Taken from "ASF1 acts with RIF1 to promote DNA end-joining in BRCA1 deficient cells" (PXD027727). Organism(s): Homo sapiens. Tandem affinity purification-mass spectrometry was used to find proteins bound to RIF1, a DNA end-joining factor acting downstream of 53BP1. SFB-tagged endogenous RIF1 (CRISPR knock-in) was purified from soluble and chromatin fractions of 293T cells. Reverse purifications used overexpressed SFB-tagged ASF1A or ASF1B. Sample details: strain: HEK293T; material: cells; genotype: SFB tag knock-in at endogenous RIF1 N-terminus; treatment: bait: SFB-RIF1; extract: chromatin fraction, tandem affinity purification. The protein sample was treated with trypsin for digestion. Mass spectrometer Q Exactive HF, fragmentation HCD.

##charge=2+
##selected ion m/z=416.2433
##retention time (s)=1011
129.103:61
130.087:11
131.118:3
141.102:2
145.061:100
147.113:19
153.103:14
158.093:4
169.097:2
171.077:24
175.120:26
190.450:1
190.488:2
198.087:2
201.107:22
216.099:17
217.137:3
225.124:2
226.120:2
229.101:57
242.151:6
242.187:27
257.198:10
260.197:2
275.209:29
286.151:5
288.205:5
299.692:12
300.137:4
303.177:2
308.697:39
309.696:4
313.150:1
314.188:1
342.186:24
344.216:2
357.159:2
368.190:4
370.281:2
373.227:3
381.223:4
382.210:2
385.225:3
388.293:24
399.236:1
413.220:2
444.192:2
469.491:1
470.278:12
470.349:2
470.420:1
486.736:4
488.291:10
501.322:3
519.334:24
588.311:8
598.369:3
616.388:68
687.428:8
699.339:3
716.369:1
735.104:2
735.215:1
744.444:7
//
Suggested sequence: SGAPMIKK
Estimated probability: 0.99
Elemental formula: C36H66N10O10S; Precursor mass error: +4.4 ppm; Intensity explained: 78%; Protein: Telomere-associated protein RIF1 (RIF1, Q5UIP0); Residues: 284-291; Organism: Homo sapiens; Precursor neutral mass: 830.472 Da; Residues the ladder does not order: none
Marked peaks:
  147.113 y1
  275.209 y2
  388.293 y3
  519.334 y4
  616.388 y5
  308.697 y5^2
  687.428 y6
  344.216 y6^2
  744.444 y7
  145.061 b2
  216.099 b3
  313.150 b4
  444.192 b5
  129.103 y1-18
  130.087 y1-17
  257.198 y2-18
  370.281 y3-18
  501.322 y4-18
  198.087 b3-18
  141.102 internal AP-28
  169.097 internal AP
  201.107 internal PM-28
  226.120 internal GAP
  229.101 internal PM
  242.187 internal IK
  300.137 internal APM
  342.186 internal PMI
  357.159 internal GAPM
  373.227 internal MIK
  413.220 internal APMI
  470.278 internal PMIK